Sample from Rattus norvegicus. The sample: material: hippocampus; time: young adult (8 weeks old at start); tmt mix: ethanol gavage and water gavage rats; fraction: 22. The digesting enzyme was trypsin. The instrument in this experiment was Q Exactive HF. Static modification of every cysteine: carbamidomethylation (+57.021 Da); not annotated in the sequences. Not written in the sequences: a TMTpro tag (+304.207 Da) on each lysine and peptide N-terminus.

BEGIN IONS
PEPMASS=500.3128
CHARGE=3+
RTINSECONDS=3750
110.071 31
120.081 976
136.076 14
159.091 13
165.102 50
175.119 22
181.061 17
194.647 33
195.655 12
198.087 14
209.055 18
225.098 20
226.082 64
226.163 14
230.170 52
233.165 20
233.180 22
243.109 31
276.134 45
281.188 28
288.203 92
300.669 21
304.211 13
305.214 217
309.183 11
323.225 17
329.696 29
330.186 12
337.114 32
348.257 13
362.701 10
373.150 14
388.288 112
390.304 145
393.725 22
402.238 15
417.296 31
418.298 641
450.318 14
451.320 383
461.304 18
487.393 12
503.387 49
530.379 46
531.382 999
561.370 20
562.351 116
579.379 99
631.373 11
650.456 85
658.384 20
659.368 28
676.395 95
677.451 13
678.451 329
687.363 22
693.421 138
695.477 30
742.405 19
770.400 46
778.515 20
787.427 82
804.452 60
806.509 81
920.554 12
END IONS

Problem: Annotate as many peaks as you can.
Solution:
120.08,F immonium
226.16,y_1^2
243.11,internal QN
276.13,internal FQ
305.21,whole tag
390.30,a_1
418.30,b_1
451.32,y_1
503.39,a_2
531.38,b_2
561.37,y_2-H2O
562.35,y_2-NH3
579.38,y_2
650.46,a_3
676.40,y_3-NH3
678.45,b_3
693.42,y_3
778.52,a_4
804.45,y_4-NH3
806.51,b_4
920.55,b_5

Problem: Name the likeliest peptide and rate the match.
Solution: ILFQNQK (almost certain)

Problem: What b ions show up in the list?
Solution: b1, b2, b3, b4 and b5.

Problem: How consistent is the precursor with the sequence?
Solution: With a calculated m/z of 500.3128, the error comes to +0.1 ppm.